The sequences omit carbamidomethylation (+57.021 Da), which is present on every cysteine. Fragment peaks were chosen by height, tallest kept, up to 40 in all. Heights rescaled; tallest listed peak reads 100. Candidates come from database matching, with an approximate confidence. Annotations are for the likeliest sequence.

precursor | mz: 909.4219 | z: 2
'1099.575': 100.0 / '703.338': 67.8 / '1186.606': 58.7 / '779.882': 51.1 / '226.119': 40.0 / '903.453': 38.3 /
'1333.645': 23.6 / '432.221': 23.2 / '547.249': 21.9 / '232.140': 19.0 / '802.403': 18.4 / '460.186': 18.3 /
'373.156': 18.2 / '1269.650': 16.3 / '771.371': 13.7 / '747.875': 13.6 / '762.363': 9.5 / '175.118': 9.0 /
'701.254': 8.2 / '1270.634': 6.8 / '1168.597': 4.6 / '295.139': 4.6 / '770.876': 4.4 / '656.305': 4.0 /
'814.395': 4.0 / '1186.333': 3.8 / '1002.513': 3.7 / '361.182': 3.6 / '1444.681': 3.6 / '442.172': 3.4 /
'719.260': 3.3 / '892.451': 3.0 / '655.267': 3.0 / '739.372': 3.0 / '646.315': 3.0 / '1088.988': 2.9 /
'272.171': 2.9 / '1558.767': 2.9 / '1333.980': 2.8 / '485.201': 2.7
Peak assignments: 175.118 (y1); 232.140 (y2); 361.182 (y3); 432.221 (y4); 547.249 (y5); 646.315 (y6); 703.338 (y7); 802.403 (y8); 903.453 (y9); 1002.513 (y10); 1099.575 (y11); 1186.606 (y12); 1333.645 (y13); 1558.767 (y15); 779.882 (y15^2+); 485.201 (b5); 719.260 (b7); 1168.597 (y12-H2O); 1269.650 (y13-CH4SO); 1444.681 (y14-NH3); 770.876 (y15-H2O^2+); 771.371 (y15-NH3^2+); 814.395 (y16-H2O^2+); 655.267 (b7-CH4SO); 701.254 (b7-H2O); 226.119 (internal PQ); 373.156 (internal PQM(ox)); 460.186 (internal SPQM(ox)); 656.305 (internal PQM(ox)SPV)
Suggested sequence: DGSPQM(ox)SPVTVGVDAEGR, 99%
Molecular formula: C73H120N22O30S
Monoisotopic mass: 1816.8261 Da
Error: +1.7 ppm
Matched intensity: 91%
Cleavages seen: 14 of 17
From protein: ATP/GTP-binding protein (FRAAL6225, Q0RCH6)
Position in protein: 24-41
Residues whose order the peaks leave open: D1-S3, P4-Q5

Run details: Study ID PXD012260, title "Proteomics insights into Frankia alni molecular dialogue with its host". Organism of origin: Frankia alni ACN14a. Proteomic profiling of the nitrogen-fixing actinobacterium Frankia alni ACN14a to define proteins involved in its molecular dialogue with its actinorhizal plant host. Conditions of this sample: strain: ACN14a. The sample was digested using trypsin. The data come from Q Exactive.